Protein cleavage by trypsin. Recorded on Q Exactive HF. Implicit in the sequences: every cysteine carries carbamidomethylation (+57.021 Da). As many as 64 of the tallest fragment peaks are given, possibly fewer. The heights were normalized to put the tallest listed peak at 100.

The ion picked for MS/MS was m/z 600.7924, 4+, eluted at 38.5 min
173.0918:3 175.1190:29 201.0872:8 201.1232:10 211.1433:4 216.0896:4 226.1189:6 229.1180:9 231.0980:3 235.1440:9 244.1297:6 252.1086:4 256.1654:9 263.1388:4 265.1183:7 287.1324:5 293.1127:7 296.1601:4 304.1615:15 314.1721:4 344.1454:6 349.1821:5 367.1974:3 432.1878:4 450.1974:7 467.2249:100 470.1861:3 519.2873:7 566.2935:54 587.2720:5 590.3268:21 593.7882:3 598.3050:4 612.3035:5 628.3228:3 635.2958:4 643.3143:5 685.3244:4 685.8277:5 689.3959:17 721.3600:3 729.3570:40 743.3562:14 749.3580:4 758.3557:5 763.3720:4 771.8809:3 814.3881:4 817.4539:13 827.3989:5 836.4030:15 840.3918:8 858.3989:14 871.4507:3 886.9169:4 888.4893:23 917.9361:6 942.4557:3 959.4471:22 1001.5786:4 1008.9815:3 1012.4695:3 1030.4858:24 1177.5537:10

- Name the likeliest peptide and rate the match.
  GVVEDKDTKNHFATEYVYER
Reliability: 99%

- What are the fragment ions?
  173.0918 (AT internal), 175.1190 (y1), 201.1232 (VE-CO internal), 229.1180 (VE internal), 231.0980 (TE internal), 235.1440 (YV-CO internal), 244.1297 (DK internal), 252.1086 (NH internal), 256.1654 (b3), 263.1388 (YV internal), 265.1183 (EY-CO internal), 287.1324 (y2-NH3), 293.1127 (EY internal), 304.1615 (y2), 344.1454 (VED internal), 367.1974 (b4-H2O), 450.1974 (y3-NH3), 467.2249 (y3), 566.2935 (y4), 612.3035 (b11²⁺), 721.3600 (b13²⁺), 729.3570 (y5), 743.3562 (b7), 763.3720 (b14-NH3²⁺), 771.8809 (b14²⁺), 827.3989 (b15-H2O²⁺), 836.4030 (b15²⁺), 840.3918 (y6-H2O), 858.3989 (y6), 886.9169 (y14²⁺), 917.9361 (b16²⁺), 942.4557 (y15-NH3²⁺), 959.4471 (y7), 1012.4695 (y8-H2O), 1030.4858 (y8), 1177.5537 (y9)